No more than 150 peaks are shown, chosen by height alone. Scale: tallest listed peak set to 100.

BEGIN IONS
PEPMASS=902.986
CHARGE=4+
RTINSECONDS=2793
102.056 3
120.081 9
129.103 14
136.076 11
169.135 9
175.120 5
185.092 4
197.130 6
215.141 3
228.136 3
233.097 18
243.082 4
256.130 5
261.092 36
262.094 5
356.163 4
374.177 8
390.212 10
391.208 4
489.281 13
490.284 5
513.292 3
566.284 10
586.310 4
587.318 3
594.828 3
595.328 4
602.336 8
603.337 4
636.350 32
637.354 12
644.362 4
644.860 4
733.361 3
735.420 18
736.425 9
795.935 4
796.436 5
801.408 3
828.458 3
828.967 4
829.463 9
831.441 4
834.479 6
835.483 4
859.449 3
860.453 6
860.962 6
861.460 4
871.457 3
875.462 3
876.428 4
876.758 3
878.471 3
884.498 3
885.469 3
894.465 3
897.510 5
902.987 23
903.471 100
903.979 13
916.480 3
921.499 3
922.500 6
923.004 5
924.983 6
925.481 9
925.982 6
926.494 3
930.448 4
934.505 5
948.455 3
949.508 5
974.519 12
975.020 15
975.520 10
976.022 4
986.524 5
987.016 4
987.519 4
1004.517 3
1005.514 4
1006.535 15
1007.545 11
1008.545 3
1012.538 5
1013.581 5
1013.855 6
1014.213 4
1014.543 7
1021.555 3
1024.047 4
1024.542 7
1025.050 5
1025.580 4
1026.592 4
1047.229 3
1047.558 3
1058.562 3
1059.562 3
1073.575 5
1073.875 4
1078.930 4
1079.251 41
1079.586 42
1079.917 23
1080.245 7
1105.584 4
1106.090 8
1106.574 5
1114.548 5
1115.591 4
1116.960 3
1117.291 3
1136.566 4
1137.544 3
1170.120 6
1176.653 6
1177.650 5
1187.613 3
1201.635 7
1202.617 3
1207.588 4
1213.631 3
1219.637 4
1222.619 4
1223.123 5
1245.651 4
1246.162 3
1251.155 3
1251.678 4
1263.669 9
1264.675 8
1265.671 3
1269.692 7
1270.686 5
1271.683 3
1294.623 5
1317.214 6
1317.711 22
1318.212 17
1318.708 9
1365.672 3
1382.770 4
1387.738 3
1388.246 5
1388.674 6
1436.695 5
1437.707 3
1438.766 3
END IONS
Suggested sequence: EMLPVYNKPVVQYVVEEAQKSGIGDVVFVTNR selected as M+1 [tentative] / EMLPVYNKPVVQ(deam)YVVEEAQKSGIGDVVFVTNR [tentative]
Protein match: UTP--glucose-1-phosphate uridylyltransferase (galU, Q72CK0) | Protein positions: 29-60 | Species: Nitratidesulfovibrio vulgaris
Fragment assignments for the first candidate: 102.056 (a1); 120.081 (immonium F); 136.076 (immonium Y); 169.135 (PV-CO internal); 175.120 (y1); 197.130 (PV internal); 228.136 (VQ internal); 233.097 (a2); 243.082 (b2-H2O); 261.092 (b2); 262.094 (b2 13C); 356.163 (b3-H2O); 374.177 (b3); 390.212 (y3); 489.281 (y4); 490.284 (y4 13C); 586.310 (b10(2+)); 587.318 (PVVQY internal); 602.336 (PVYNK internal); 603.337 (PVYNK internal 13C); 636.350 (y5); 637.354 (y5 13C); 733.361 (b6); 735.420 (y6); 736.425 (y6 13C); 795.935 (y15(2+)); 796.436 (y15(2+) 13C); 834.479 (y7); 835.483 (y7 13C); 860.453 (y16(2+)); 860.962 (y16(2+) 13C); 861.460 (y16(2+) 13C2); 878.471 (y24(3+)); 916.480 (y17-NH3(2+)); 924.983 (y17(2+)); 925.481 (b25(3+)); 949.508 (y8); 974.519 (y18(2+)); 975.020 (y18(2+) 13C); 975.520 (y18(2+) 13C2); 976.022 (y18(2+) 13C3); 1006.535 (y9); 1007.545 (y9 13C); 1008.545 (y9 13C2); 1024.047 (y19(2+)); 1024.542 (y19(2+) 13C); 1025.050 (y19(2+) 13C2); 1073.575 (b29(3+)); 1078.930 (y29(3+)); 1105.584 (y20(2+)); 1106.090 (y20(2+) 13C); 1176.653 (y11); 1177.650 (y11 13C); 1245.651 (y12-H2O); 1263.669 (y12); 1264.675 (y12 13C); 1265.671 (y12 13C2); 1317.214 (y24(2+)); 1317.711 (y24(2+) 13C); 1318.212 (y24(2+) 13C2); 1318.708 (y24(2+) 13C3); 1387.738 (b25(2+)); 1388.246 (b25(2+) 13C)

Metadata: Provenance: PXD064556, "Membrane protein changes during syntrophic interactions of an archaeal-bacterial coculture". The study covers Nitratidesulfovibrio vulgaris str. Hildenborough and Methanococcus maripaludis S2. Sample details: material: whole cells; medium: CCMA medium, anaerobic, 37 °C; time: stationary phase. Digestion protease: trypsin. Fragmentation was carried out by HCD, with Orbitrap Exploris 480 as the instrument.